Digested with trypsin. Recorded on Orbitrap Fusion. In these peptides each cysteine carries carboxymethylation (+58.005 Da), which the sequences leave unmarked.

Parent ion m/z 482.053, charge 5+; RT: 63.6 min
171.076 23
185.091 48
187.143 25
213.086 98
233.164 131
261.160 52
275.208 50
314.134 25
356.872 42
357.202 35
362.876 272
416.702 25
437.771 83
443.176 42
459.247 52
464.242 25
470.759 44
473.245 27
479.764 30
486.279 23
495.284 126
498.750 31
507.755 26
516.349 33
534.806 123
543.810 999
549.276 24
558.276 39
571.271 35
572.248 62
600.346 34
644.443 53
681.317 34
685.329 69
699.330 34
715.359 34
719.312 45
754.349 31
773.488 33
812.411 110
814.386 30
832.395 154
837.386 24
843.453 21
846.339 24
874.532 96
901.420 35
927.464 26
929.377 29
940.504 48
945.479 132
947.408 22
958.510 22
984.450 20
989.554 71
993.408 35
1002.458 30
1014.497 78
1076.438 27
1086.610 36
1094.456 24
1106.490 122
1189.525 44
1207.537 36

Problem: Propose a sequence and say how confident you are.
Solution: LFTFHADICTLPDTEKQIKK (99%)

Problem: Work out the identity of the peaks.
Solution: y9^2+ = 543.81 | y9^3+ = 362.88 | b7 = 832.40 | b8 = 945.48 | a2 = 233.16 | y8^2+ = 495.28 | y9-H2O^2+ = 534.81 | b9 = 1106.49 | internal PD = 213.09 | y7 = 874.53 | y7^2+ = 437.77 | y17-NH3^2+ = 1014.50 | y8 = 989.55 | y5 = 644.44 | b2 = 261.16 | y2 = 275.21 | internal PD-CO = 185.09 | b10-H2O = 1189.53 | internal PDTE = 443.18 | y9 = 1086.61 | b10 = 1207.54 | internal PDTEK = 571.27 | y10^2+ = 600.35 | internal PDTEKQ = 699.33 | y4 = 516.35 | y6 = 773.49 | b7-H2O = 814.39 | b8^2+ = 473.25 | b8-H2O = 927.46 | b8-H2O^2+ = 464.24 | internal PDT = 314.13 | b7^2+ = 416.70 | y8-H2O^2+ = 486.28

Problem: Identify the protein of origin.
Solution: Albumin (ALB, P02769, Bos taurus), residues 529 to 548.

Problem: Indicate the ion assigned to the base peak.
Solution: The peak at m/z 543.810 is y9^2+: the last 9 residues (PDTEKQIKK), charge 2+.

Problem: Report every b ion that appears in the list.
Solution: b2, b7, b8, b9 and b10.

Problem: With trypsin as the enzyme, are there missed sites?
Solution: 2 (after K16 and K19).